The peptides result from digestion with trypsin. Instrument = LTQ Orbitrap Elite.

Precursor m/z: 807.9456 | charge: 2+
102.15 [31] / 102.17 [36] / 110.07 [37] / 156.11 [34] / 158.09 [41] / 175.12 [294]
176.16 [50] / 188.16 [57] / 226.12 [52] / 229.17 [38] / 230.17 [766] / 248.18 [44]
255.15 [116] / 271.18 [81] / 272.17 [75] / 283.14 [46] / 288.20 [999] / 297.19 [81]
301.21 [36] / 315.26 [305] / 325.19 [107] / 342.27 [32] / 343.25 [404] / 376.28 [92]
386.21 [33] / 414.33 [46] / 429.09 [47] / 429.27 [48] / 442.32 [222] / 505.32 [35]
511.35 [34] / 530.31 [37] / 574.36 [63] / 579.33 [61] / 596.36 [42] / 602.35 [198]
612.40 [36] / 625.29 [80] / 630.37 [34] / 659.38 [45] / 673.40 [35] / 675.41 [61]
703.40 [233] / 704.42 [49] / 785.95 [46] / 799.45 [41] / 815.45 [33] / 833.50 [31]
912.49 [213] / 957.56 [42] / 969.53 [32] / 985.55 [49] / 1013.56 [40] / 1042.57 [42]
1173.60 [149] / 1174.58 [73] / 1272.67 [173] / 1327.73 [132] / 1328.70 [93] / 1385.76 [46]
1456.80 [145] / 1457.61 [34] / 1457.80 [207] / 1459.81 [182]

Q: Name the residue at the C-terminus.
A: It is arginine (R).

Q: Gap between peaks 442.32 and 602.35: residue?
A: The separation is 160.03, consistent with cysteine (C) with carbamidomethylation at residue mass 160.03.

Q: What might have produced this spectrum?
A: [TMT6plex]-IVC[Carbamidomethyl]TPGQGLGDLR (0.99)

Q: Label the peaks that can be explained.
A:
mz,ion
158.09,y1-NH3
175.12,y1
230.17,cleaved tag
271.18,y2-NH3
283.14,internal PGQ
288.20,y2
315.26,a1
343.25,b1
386.21,y3-NH3
414.33,a2
442.32,b2
574.36,a3
602.35,b3
675.41,a4
703.40,b4
912.49,y9